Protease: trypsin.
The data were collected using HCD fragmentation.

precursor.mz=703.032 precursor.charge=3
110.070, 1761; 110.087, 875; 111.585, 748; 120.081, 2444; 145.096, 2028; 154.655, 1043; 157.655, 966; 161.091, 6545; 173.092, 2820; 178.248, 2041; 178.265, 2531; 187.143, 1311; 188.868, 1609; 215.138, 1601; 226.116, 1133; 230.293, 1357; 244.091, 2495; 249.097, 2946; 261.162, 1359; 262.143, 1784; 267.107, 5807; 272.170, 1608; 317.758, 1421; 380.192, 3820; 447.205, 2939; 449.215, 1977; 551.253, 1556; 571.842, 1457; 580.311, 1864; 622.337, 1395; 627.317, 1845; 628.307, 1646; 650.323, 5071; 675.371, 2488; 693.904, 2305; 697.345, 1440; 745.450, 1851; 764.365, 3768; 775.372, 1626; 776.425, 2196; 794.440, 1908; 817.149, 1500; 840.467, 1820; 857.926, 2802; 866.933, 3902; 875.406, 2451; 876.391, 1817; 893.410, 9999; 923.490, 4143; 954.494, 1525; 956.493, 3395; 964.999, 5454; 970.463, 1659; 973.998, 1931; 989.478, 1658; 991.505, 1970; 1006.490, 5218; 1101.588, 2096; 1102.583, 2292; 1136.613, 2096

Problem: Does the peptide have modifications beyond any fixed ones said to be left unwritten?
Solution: No reportable modification.

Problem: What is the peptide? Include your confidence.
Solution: EHINGVNELFTILHDLTAA [confident]

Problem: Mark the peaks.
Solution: 161.09: y2+; 1101.59: y10+; 267.11: b2+; 380.19: b3+; 551.25: b5+; 650.32: b6+; 764.37: b7+; 893.41: b8+; 447.21: b8++; 1006.49: b9+; 866.93: b15++; 974.00: b17++; 249.10: b2-H2O+; 875.41: b8-H2O+; 857.93: b15-H2O++; 965.00: b17-H2O++; 145.10: internal TA-CO; 173.09: internal TA; 187.14: internal TI-CO; 215.14: internal TI; 244.09: internal NE; 110.07: immonium H; 120.08: immonium F; 1102.58: y10+ isotope

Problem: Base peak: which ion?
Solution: For m/z 893.410, the assignment is b8+: the first 8 residues (EHINGVNE), charge 1+.

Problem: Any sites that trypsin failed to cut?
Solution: No.

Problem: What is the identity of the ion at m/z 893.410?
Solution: For m/z 893.410, the assignment is b8+: the first 8 residues (EHINGVNE), charge 1+.